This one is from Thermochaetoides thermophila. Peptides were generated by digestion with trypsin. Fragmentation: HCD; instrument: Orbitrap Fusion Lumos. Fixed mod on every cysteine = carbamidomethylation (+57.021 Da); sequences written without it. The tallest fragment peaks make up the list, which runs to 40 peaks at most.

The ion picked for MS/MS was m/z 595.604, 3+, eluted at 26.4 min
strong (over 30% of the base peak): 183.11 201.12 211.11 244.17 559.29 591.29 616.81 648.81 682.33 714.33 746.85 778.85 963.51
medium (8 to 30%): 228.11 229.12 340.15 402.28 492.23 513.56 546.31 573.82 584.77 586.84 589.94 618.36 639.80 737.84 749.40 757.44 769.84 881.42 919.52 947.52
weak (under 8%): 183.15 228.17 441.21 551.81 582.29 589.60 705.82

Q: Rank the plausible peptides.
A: EVEMDM[+15.9949]REMTDRVK (fairly high) / EVEMDMREM[+15.9949]TDRVK (very low)
The peaks do not settle the modification site.

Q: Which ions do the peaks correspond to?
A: 201.12 (a2), 211.11 (b2-H2O), 228.17 (y2-H2O), 229.12 (b2), 340.15 (b3-H2O), 402.28 (y3), 559.29 (y9-CH4SO++), 582.29 (y9-H2O++), 589.60 (prec-H2O+++), 589.94 (prec-H2O+++ isotope), 591.29 (y9++), 616.81 (y10-CH4SO++), 618.36 (y5), 639.80 (y10-H2O++), 648.81 (y10++), 682.33 (y11-CH4SO++), 705.82 (y11-NH3++), 714.33 (y11++), 746.85 (y12-CH4SO++), 749.40 (y6), 769.84 (y12-H2O++), 778.85 (y12++)